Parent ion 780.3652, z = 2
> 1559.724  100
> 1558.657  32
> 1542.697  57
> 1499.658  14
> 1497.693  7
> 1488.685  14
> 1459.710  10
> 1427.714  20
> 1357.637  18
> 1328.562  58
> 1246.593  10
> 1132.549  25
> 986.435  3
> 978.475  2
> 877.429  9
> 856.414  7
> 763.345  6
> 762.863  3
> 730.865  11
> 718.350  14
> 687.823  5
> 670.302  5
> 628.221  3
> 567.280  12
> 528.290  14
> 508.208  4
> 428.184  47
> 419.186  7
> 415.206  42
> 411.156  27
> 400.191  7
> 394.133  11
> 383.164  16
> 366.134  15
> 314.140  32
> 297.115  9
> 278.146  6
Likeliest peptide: ANQNPGTYWIHMK
Certainty: 0.99
Next best: none found
Modified residues: none
Formula: C70H102N20O19S
Monoisotopic mass: 1558.7351 Da
Mass error: -12.3 ppm
Intensity explained: 55%
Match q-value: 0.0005
Peptide ends: one end was not made by the enzyme
Residues whose order the peaks leave open: P5-G6, Y8-W9, M12-K13
Marked peaks:
> 1559.724  100 "precursor"
> 1558.657  32 "unassigned"
> 1542.697  57 "unassigned"
> 1499.658  14 "unassigned"
> 1497.693  7 "unassigned"
> 1488.685  14 "y12"
> 1459.710  10 "unassigned"
> 1427.714  20 "unassigned"
> 1357.637  18 "unassigned"
> 1328.562  58 "unassigned"
> 1246.593  10 "y10"
> 1132.549  25 "y9"
> 986.435  3 "unassigned"
> 978.475  2 "y7"
> 877.429  9 "y6"
> 856.414  7 "unassigned"
> 763.345  6 "unassigned"
> 762.863  3 "unassigned"
> 730.865  11 "unassigned"
> 718.350  14 "internal PGTYWI"
> 687.823  5 "y11^2"
> 670.302  5 "unassigned"
> 628.221  3 "unassigned"
> 567.280  12 "unassigned"
> 528.290  14 "y4"
> 508.208  4 "b5-NH3"
> 428.184  47 "b4"
> 419.186  7 "internal PGTY"
> 415.206  42 "y3"
> 411.156  27 "b4-NH3"
> 400.191  7 "a4"
> 394.133  11 "unassigned"
> 383.164  16 "unassigned"
> 366.134  15 "unassigned"
> 314.140  32 "b3"
> 297.115  9 "b3-NH3"
> 278.146  6 "y2"

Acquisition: Species of origin: Neocapritermes taracua. The study determines the structure of the native blue laccase BP76 that termite workers store externally for suicidal colony defence. A single LC-MS/MS run of digested purified protein was used to characterise the modification product of a K189–C292 crosslink and to confirm suspected sequence mutations. Experimental condition: material: purified blue laccase BP76 protein; extract: LysC and trypsin digest. Digestion: trypsin. The measurements were made on timsTOF SCP.